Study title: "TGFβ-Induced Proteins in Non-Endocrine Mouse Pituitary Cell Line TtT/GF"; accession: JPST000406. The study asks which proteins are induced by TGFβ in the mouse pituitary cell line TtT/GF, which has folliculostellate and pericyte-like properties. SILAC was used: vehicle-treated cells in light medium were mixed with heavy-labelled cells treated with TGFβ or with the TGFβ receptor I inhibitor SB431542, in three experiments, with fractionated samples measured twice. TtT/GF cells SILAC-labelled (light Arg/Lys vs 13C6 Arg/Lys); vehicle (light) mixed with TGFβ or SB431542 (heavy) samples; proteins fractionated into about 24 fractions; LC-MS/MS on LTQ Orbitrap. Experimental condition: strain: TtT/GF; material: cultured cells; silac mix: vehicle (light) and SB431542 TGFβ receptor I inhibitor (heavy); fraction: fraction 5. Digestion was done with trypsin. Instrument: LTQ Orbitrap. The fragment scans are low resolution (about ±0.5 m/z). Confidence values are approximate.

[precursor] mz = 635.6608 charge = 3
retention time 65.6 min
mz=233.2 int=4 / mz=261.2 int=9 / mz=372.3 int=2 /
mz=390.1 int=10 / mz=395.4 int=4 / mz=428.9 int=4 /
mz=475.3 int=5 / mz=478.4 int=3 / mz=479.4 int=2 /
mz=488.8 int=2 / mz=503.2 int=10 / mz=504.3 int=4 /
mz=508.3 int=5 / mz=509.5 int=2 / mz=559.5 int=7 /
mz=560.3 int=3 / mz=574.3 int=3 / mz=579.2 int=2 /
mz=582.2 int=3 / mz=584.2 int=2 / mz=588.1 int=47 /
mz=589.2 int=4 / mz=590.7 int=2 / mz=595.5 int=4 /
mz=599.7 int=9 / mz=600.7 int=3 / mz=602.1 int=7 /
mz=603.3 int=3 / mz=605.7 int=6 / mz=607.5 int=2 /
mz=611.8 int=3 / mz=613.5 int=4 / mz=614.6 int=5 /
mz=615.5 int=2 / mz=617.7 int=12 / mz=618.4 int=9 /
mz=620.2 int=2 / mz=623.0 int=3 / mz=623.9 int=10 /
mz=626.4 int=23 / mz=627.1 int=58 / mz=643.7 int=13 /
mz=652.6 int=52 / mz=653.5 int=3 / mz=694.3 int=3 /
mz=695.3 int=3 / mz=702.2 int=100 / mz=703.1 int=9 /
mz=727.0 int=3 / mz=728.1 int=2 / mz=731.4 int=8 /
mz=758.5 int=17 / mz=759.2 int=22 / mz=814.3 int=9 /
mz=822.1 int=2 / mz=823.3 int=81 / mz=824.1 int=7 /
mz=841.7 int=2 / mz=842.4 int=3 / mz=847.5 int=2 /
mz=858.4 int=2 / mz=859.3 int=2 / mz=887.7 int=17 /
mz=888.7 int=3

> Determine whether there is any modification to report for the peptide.
Yes, this peptide carries carbamidomethylation on C8 and a heavy SILAC label on R17.

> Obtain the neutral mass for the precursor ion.
Take the m/z, subtract 1.00728, multiply what remains by 3, and you get 1903.961 Da.

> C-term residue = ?
It is arginine (R).

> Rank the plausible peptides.
1) MEEIVEGC(+57.02)TGALHILAR(+6.02) 0.99

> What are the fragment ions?
233.2 (a2) | 261.2 (b2) | 390.1 (b3) | 428.9 (y8^2+) | 478.4 (y4) | 503.2 (b4) | 504.3 (b4 iso1) | 559.5 (y10^2+) | 588.1 (y11^2+) | 652.6 (y12^2+) | 702.2 (y13^2+) | 731.4 (b6) | 758.5 (y14^2+) | 823.3 (y15^2+) | 887.7 (y16^2+)